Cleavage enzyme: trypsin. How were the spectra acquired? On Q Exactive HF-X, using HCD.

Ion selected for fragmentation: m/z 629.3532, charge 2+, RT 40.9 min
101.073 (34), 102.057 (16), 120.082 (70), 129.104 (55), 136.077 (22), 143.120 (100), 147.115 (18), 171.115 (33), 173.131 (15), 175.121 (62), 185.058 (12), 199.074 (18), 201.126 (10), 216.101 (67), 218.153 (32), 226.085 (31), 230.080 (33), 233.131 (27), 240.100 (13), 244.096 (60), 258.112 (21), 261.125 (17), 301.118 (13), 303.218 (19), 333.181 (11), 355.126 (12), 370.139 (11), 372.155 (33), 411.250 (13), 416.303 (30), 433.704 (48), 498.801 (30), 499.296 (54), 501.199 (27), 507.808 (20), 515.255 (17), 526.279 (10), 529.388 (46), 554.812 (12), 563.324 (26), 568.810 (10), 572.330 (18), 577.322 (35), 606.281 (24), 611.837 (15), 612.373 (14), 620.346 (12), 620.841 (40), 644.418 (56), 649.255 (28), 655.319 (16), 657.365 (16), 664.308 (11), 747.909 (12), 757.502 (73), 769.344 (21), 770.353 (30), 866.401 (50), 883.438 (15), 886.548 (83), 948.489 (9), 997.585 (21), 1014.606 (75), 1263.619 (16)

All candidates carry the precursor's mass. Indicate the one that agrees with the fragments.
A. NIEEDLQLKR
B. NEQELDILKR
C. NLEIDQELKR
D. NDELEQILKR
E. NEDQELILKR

B

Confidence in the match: high
Assigned peaks:
mz,ion
101.073,immonium Q
102.057,immonium E
175.121,y1
216.101,a2
226.085,b2-H2O
240.100,EQ-H2O internal
244.096,b2
258.112,EQ internal
303.218,y2
355.126,b3-NH3
372.155,b3
416.303,y3
498.801,y8-H2O²⁺
499.296,y8-NH3²⁺
501.199,b4
507.808,y8²⁺
529.388,y4
563.324,y9-H2O²⁺
572.330,y9²⁺
620.346,p-H2O²⁺
620.841,p-NH3²⁺
644.418,y5
757.502,y6
886.548,y7
997.585,y8-NH3
1014.606,y8